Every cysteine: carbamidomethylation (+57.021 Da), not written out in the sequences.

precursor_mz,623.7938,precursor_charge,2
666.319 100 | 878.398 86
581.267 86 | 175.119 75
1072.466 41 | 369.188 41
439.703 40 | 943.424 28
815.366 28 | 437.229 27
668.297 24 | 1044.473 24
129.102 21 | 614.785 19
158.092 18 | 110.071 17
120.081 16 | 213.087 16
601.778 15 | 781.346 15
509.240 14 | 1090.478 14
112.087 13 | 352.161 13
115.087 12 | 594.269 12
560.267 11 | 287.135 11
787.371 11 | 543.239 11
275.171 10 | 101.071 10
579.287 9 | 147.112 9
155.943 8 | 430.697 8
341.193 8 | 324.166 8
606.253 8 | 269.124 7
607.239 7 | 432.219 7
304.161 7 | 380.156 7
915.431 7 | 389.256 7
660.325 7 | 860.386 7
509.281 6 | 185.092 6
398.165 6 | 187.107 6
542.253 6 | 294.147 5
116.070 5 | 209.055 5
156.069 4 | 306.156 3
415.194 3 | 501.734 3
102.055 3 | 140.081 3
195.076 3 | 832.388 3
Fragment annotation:
imm(Q): 101.071
imm(E): 102.055
imm(R-NH3): 112.087
imm(F): 120.081
y1-NH3: 158.092
y1: 175.119
a2: 185.092
b2-H2O: 195.076
b2: 213.087
y2-NH3: 287.135
y2: 304.161
a3: 341.193
b3-NH3: 352.161
b3: 369.188
y3-NH3: 415.194
y7-H2O 2+: 430.697
y3: 432.219
y7 2+: 439.703
y8-NH3 2+: 509.240
y4: 579.287
b5: 581.267
precursor-H2O 2+: 614.785
y5: 666.319
b6: 668.297
y6: 781.346
a7: 787.371
b7: 815.366
y7-H2O: 860.386
y7: 878.398
a8: 915.431
b8: 943.424
a9: 1044.473
b9: 1072.466
Ranked matches:
  [Gln->pyro-Glu]-QTRPDSFQER | confident, 99%
Modifications: cyclisation to pyroglutamate on the N-terminus
Molecular formula: C52H79N17O19
Precursor mass error: -0.6 ppm
Explained intensity: 74%
Bond coverage: 8 of 9
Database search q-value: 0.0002
Source protein: Myopalladin (MYPN, Q86TC9)
Taxon: Homo sapiens
Residues the ladder does not order: Q1-T2

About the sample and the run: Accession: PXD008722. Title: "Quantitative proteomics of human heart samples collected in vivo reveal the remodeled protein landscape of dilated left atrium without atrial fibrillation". Sample organism: Homo sapiens. The sample: material: right atrium biopsy; clinical group: mitral valve regurgitation; fraction: 1. Protease used: trypsin. Instrument and fragmentation method: Q Exactive, HCD.